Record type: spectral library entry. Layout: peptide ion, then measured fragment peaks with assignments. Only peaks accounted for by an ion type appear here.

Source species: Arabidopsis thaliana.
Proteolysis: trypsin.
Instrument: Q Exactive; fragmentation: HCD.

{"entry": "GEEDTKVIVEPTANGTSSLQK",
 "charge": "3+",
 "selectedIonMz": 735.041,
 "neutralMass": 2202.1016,
 "peaks": [[159.076,16,"a(2)"],[171.112,15,"int. PT-CO"],[181.097,30,"int. PT-H2O"],[187.070,40,"b(2)"],[199.107,15,"int. PT"],[213.159,12,"int. VI"],[258.143,10,"y(2)-NH3"],[475.285,8,"y(4)"],[532.183,8,"b(5)"],[543.279,11,"y(11)-H2O++"],[543.779,12,"y(11)-NH3++"],[552.286,99,"y(11)++"],[562.315,27,"y(5)"],[663.365,14,"y(6)"],[720.385,57,"y(7)"],[741.337,15,"b(7)-H2O"],[759.348,73,"b(7)"],[834.430,95,"y(8)"],[872.430,51,"b(8)"],[905.470,43,"y(9)"],[971.498,53,"b(9)"],[989.477,11,"y(10)-NH3"],[1006.518,31,"y(10)"],[1085.555,26,"y(11)-H2O"],[1100.545,100,"b(10)"],[1103.567,95,"y(11)"]]}
Assignment confidence: 99%

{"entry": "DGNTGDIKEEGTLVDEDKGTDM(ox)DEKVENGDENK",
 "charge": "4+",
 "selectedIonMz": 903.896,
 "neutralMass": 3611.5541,
 "peaks": [[261.155,47,"y(2)"],[287.098,21,"b(3)"],[372.188,13,"y(3)-H2O"],[388.146,27,"b(4)"],[390.197,24,"y(3)"],[516.750,19,"y(9)++"],[542.181,12,"b(6)-H2O"],[560.193,22,"b(6)"],[572.267,15,"y(10)-H2O++"],[581.272,47,"y(10)++"],[600.261,14,"b(12)-H2O++"],[608.935,14,"y(16)+++"],[609.268,18,"b(12)++"],[656.255,17,"b(7)-NH3"],[656.804,17,"b(13)-H2O++"],[673.279,13,"b(7)"],[676.288,29,"y(6)"],[712.303,27,"y(12)++"],[728.633,13,"y(19)+++"],[805.331,46,"y(7)"],[848.852,27,"y(15)++"],[875.140,21,"y(32)++++"],[875.389,39,"y(32)++++ isotope"],[875.637,28,"y(32)++++ 2nd isotope"],[887.895,45,"prec-CH4SO++++"],[888.146,85,"prec-CH4SO++++ isotope"],[888.397,75,"prec-CH4SO++++ 2nd isotope"],[899.392,48,"prec-H2O++++"],[899.642,85,"prec-NH3++++"],[899.891,100,"prec-NH3++++ isotope"],[912.897,13,"y(16)++"],[913.397,17,"b(9)-NH3"],[938.412,13,"y(17)-CH4SO++"],[970.415,14,"y(17)++"],[980.772,20,"y(26)+++"],[1018.462,22,"y(27)+++"],[1032.493,13,"y(9)"],[1034.935,13,"y(18)++"],[1059.459,15,"b(10)"],[1060.451,20,"y(19)-CH4SO++"],[1075.136,14,"b(30)+++"],[1092.448,50,"y(19)++"],[1095.488,23,"b(21)++"],[1109.485,12,"y(30)+++"],[1141.978,31,"y(20)++"],[1199.515,30,"b(12)-H2O"],[1217.527,36,"b(12)"],[1226.523,28,"b(23)++"],[1330.608,19,"b(13)"],[1429.683,13,"b(14)"],[1544.711,13,"b(15)"],[1788.777,12,"b(17)"]]}
Assignment confidence: 99%

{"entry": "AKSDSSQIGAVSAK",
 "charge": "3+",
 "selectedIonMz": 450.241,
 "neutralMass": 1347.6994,
 "peaks": [[101.071,21,"immonium Q"],[129.102,71,"y(1)-H2O"],[130.086,15,"y(1)-NH3"],[147.112,16,"y(1)"],[200.139,12,"b(2)"],[218.150,14,"y(2)"],[279.630,4,"b(6)-H2O++"],[305.180,36,"y(3)"],[343.656,4,"b(7)-H2O++"],[402.199,6,"b(4)"],[404.250,24,"y(4)"],[473.233,4,"b(10)++"],[475.287,12,"y(5)"],[532.308,100,"y(6)"],[558.251,10,"b(6)-H2O"],[576.264,10,"b(6)"],[593.287,16,"b(13)-NH3++"],[645.395,27,"y(7)"],[686.307,4,"b(7)-H2O"],[687.295,5,"b(7)-NH3"],[704.318,30,"b(7)"]]}
Assignment confidence: 99%

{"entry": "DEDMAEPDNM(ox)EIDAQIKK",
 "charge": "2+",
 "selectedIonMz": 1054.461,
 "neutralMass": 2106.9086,
 "peaks": [[203.084,4,"int. MA"],[217.081,3,"a(2)"],[245.077,17,"b(2)"],[247.073,4,"int. DM"],[275.207,16,"y(2)"],[318.111,12,"int. DMA"],[332.126,5,"int. MAE"],[342.093,4,"b(3)-H2O"],[360.103,76,"b(3)"],[447.154,7,"int. EDMA"],[491.142,22,"b(4)"],[516.346,3,"y(4)"],[544.176,6,"b(5)-H2O"],[562.179,30,"b(5)"],[587.384,21,"y(5)"],[603.205,5,"int. PDNM(ox)E"],[677.347,4,"y(12)-CH4SO++"],[691.222,20,"b(6)"],[700.843,4,"y(12)-NH3++"],[702.416,17,"y(6)"],[709.354,54,"y(12)++"],[764.872,14,"y(13)-H2O++"],[773.871,4,"y(13)++"],[815.495,5,"y(7)"],[1205.619,4,"y(10)"],[1353.704,51,"y(12)-CH4SO"],[1417.703,100,"y(12)"],[1546.757,14,"y(13)"],[1617.772,5,"y(14)"]]}
Assignment confidence: 99%